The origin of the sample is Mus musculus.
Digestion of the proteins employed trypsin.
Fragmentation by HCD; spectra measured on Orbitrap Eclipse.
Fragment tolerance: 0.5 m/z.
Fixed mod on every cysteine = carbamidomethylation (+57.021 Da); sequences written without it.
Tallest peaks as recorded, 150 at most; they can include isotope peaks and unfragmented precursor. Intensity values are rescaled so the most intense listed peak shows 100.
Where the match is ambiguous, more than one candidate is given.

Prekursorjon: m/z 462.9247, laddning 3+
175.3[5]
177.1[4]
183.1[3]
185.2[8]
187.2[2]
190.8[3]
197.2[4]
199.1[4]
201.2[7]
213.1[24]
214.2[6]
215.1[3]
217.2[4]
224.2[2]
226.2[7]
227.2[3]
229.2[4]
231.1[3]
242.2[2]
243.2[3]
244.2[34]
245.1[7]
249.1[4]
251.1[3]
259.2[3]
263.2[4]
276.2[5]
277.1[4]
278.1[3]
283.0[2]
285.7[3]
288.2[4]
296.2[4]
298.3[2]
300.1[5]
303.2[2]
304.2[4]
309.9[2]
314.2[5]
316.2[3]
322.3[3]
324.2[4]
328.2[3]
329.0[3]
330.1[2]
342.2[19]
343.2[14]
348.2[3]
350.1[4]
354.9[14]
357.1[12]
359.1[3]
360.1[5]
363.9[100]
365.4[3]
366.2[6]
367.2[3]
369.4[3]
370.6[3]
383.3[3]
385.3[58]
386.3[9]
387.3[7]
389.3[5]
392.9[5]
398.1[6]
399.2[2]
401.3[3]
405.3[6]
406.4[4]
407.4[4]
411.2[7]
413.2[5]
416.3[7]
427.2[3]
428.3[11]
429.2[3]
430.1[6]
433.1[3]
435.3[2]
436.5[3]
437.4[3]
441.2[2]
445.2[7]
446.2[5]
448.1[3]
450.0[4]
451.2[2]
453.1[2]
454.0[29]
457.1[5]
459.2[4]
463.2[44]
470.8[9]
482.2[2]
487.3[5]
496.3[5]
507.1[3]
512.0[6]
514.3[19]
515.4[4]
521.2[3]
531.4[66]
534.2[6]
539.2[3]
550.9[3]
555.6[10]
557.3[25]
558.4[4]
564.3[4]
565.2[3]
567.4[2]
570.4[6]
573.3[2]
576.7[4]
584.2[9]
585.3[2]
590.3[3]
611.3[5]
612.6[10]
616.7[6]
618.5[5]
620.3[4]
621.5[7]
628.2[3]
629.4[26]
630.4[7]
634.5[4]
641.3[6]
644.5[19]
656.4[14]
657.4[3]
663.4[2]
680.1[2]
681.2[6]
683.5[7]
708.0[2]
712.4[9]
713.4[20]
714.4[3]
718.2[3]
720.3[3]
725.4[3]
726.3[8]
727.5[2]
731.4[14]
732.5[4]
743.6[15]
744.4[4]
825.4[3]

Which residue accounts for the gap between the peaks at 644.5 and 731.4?
The spacing of 86.9 matches serine (S), whose residue mass is 87.0.

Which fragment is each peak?
y2+ +PK = 244.2, y4+ +AL = 428.3, y5+ +E = 557.3, y6+ +V = 656.4, y7+ +S = 743.6, b5+ = 531.4, b6+ +L = 644.5, b7+ +S = 731.4, b5-NH3+ = 514.3, b7-H2O+ = 713.4, y3+ or b7-H2O++ = 357.1, y4+ 13C = 429.2, b5-NH3+ 13C = 515.4, y5+ 13C = 558.4, y6+ 13C = 657.4, b7-H2O+ 13C = 714.4, b7+ 13C = 732.5, y7+ 13C = 744.4

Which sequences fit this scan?
RGTTDLSVEALPK
Confidence: confident, 99%

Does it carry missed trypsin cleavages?
Yes, 1: after R1.

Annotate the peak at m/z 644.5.
The ion observed at m/z 644.5 is b6+. It represents the first 6 residues (RGTTDL), charge 1+.

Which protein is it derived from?
ESF1 homolog (Esf1, Q3V1V3), residues 172 to 184.

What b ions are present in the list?
b5, b6 and b7.